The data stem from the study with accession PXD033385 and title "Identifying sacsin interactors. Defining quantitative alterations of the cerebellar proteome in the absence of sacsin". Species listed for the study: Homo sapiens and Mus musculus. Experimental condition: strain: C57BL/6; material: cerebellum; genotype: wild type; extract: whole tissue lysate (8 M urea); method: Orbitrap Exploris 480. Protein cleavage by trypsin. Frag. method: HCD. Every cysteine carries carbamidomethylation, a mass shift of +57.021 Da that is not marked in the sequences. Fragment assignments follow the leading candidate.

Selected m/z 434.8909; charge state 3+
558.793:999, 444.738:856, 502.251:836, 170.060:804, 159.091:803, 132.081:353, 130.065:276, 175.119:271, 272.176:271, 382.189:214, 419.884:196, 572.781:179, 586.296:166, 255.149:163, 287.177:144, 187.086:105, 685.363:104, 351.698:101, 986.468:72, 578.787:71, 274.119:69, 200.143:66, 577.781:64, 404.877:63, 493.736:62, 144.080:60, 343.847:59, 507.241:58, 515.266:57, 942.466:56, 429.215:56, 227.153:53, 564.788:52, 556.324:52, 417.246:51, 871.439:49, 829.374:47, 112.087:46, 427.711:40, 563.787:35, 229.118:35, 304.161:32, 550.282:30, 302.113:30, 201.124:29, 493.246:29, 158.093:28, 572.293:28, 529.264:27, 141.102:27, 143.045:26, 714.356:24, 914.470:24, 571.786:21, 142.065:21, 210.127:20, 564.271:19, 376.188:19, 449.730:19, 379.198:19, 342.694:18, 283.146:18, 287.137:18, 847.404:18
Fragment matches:
- Imm-R-17, 112.087
- y1-17, 158.093
- Imm-W, 159.091
- y1, 175.119
- internal ID-28, 201.124
- internal ID, 229.118
- a2, 272.176
- internal DW-28, 274.119
- y2-17, 287.137
- y4(2+), 287.177
- internal DW, 302.113
- y2, 304.161
- y5-18(2+), 342.694
- y5(2+), 351.698
- y3, 417.246
- prec-17(3+), 429.215
- y6(2+), 444.738
- y7-18(2+), 493.246
- y7-17(2+), 493.736
- y7(2+), 502.251
- y8-17(2+), 550.282
- y4-17, 556.324
- y8(2+), 558.793
- y5-17, 685.363
- y6-17, 871.439
- y7-17, 986.468
Proposed peptide: WIDWERLER, probability 99%
Chemical formula: C60H87N17O16
Monoisotopic mass: 1301.6517 Da
Precursor error: -0.6 ppm
Bond coverage: 8 of 8
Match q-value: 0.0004
Observed mass: 1301.651 Da
Order taken from the database: none